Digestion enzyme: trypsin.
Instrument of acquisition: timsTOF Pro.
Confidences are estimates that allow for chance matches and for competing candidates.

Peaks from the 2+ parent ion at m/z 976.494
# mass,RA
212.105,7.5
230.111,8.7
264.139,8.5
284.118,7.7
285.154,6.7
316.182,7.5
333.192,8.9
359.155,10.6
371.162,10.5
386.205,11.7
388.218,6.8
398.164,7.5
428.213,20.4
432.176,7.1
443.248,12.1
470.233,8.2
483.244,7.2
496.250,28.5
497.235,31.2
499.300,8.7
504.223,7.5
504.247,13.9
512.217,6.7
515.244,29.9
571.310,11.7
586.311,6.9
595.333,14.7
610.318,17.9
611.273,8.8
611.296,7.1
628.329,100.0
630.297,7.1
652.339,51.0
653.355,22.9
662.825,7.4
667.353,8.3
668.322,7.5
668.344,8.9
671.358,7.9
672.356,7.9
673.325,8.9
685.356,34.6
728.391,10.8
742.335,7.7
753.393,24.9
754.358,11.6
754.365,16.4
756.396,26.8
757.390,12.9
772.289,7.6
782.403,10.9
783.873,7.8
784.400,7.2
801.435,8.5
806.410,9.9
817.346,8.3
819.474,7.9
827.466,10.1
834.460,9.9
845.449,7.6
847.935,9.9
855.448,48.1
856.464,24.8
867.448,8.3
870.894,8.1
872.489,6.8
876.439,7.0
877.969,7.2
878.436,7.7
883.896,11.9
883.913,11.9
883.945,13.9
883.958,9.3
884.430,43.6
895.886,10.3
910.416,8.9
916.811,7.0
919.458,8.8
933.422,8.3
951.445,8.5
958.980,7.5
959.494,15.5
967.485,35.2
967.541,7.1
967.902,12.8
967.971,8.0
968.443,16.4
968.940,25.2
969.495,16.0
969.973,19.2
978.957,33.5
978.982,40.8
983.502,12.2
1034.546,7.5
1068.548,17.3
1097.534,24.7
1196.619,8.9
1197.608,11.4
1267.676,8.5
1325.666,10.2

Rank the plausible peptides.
{"GQVTELGAVNVMTGVYTGR": "90%"}

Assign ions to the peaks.
628.33 b6 | 652.34 y6 | 855.45 b9 | 884.43 y8 | 967.49 precursor-18(2+) | 685.36 b7 | 497.24 b5-18 | 515.24 b5 | 496.25 y4 | 756.40 b8 | 753.39 y7 | 1097.53 y10 | 610.32 b6-18 | 1068.55 b11 | 969.50 b10 | 983.50 y9 | 443.25 int VTEL | 386.21 b4 | 728.39 a8 | 827.47 a9 | 883.96 y17(2+) | 333.19 y3 | 1196.62 y11 | 667.35 b7-18 | 967.97 precursor-17(2+) | 668.32 b7-17 | 662.83 y13(2+) | 483.24 y9-18(2+) | 611.30 b6-17 | 285.15 b3